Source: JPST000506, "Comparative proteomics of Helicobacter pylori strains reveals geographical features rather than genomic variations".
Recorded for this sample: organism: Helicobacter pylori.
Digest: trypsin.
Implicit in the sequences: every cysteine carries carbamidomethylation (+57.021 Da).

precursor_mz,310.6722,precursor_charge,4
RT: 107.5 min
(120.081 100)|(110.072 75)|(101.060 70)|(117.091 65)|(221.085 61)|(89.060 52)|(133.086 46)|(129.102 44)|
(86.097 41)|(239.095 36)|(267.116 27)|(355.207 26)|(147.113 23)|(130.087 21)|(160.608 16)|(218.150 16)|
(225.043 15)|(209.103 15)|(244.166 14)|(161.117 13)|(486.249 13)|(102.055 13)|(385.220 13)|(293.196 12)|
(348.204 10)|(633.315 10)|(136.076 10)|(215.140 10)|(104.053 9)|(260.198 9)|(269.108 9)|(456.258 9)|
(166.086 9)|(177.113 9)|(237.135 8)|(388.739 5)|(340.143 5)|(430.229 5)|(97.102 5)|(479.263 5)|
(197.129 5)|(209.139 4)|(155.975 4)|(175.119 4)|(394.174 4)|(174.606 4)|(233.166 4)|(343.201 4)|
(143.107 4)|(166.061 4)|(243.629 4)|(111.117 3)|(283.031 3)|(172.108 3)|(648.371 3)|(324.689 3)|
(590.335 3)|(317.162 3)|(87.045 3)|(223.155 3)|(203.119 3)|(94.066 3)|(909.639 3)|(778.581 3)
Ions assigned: 120.081 = Imm-F | 110.072 = Imm-H | 129.102 = y1-H2O | 86.097 = Imm-L/I | 355.207 = y3 | 147.113 = y1 | 130.087 = y1-NH3 | 218.150 = y2 | 486.249 = y4 | 102.055 = Imm-E | 348.204 = b3-NH3 | 633.315 = y5 | 104.053 = Imm-M | 340.143 = int. MHA | 479.263 = int. VHEL | 174.606 = b3-NH3 2+ | 243.629 = y4 2+ | 590.335 = b5-NH3 | 317.162 = y5 2+
Proposed sequence: KVHELFMHAK (prob. 99%)
Modified residues: none
Molecular formula: C57H90N16O13S
Share of listed intensity explained: 41%
Bonds covered: 5 of 9
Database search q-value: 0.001
Observed mass: 1238.660 Da
Order not shown by the fragments: K1-L5